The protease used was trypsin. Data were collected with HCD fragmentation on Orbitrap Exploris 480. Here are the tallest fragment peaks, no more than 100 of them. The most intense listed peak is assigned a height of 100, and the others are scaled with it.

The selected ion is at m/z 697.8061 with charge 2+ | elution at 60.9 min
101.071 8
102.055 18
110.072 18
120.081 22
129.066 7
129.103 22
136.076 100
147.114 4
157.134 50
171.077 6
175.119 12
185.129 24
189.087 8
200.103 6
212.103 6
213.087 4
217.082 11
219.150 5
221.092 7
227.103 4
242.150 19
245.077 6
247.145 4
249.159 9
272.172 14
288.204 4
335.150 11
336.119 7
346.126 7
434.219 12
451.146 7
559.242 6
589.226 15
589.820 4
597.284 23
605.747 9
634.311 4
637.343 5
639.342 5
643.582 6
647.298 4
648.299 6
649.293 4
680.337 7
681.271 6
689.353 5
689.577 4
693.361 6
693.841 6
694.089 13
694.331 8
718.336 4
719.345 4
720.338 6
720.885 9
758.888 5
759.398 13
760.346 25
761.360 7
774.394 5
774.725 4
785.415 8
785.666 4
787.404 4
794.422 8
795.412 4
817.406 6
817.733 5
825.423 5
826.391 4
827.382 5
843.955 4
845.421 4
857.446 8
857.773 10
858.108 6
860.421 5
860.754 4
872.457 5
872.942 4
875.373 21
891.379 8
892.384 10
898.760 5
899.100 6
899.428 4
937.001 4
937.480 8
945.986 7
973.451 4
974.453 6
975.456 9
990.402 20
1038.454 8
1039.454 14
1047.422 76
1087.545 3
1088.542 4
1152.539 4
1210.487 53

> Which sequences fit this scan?
1. ALYGDDYYVC[Carbamidomethyl]R (confidence 99%)

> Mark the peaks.
175.119 (y1), 335.150 (y2), 434.219 (y3), 597.284 (y4), 760.346 (y5), 875.373 (y6), 990.402 (y7), 1047.422 (y8), 1210.487 (y9), 605.747 (y9(2+)), 185.129 (b2), 157.134 (a2), 221.092 (YG internal), 336.119 (YGD internal), 451.146 (YGDD internal), 136.076 (imm. Y)